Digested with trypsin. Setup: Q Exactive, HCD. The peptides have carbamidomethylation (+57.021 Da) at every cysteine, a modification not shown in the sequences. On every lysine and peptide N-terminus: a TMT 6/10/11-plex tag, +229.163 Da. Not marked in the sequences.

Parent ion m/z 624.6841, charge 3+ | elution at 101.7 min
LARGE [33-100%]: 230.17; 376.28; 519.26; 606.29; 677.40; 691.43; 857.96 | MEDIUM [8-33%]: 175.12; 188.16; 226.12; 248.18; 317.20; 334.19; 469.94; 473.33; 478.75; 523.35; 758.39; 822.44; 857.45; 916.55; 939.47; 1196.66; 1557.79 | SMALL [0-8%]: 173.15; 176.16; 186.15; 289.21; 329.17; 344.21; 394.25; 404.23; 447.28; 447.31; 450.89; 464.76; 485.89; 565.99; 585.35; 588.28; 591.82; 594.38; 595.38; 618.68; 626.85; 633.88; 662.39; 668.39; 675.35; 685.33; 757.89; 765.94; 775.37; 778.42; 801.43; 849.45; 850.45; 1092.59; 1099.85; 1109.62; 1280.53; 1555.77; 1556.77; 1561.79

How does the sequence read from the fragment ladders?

Neutral precursor mass: 1871.030 Da, from m/z 624.6841 at charge 3+.

y fragments, read from the C-terminus, starting with one water and one proton (19.018):
y1 376.28: +357.26 = K(+229.16)
y2 523.35: +147.07 = F
y3 594.38: +71.03 = A
y4 691.43: +97.05 = P
y6 916.55: +225.12 = a gap that may be P + Q (this step gives no order)
Subtract the last y ion from the whole peptide (MH+): 955.49 = a gap (residues unknown)

Stepping through the b ions from the N-terminus, beginning from a proton (1.007):
b1 317.20: +316.19 = S with the terminal +229.16
b2 404.23: +87.03 = S
b3 519.26: +115.03 = D
b4 606.29: +87.03 = S

From b 606.29, y 916.55 and the neutral mass: 350.21 = a gap (residues unknown)

These steps get as far as SSDS[350.21 Da][225.12 Da]PAFK, leaving the gaps open.

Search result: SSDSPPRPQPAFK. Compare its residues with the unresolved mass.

350.21 = PPR (calculated 350.207)
225.12 = PQ (calculated 225.111)
Whole peptide: calculated 1871.031 Da, measured 1871.030.

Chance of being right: 99%
Peak assignments:
  376.28 y1+
  523.35 y2+
  594.38 y3+
  691.43 y4+
  916.55 y6+
  585.35 y8++
  633.88 y9++
  677.40 y10++
  778.42 y12++
  317.20 b1+
  404.23 b2+
  519.26 b3+
  606.29 b4+
  478.75 b7++
  675.35 b11++
  668.39 y10-H2O++
  588.28 b4-H2O+
  685.33 b5-H2O+
  939.47 b7-NH3+
  289.21 a1+
  618.68 p-H2O+++
  226.12 int. PQ
  230.17 tag ion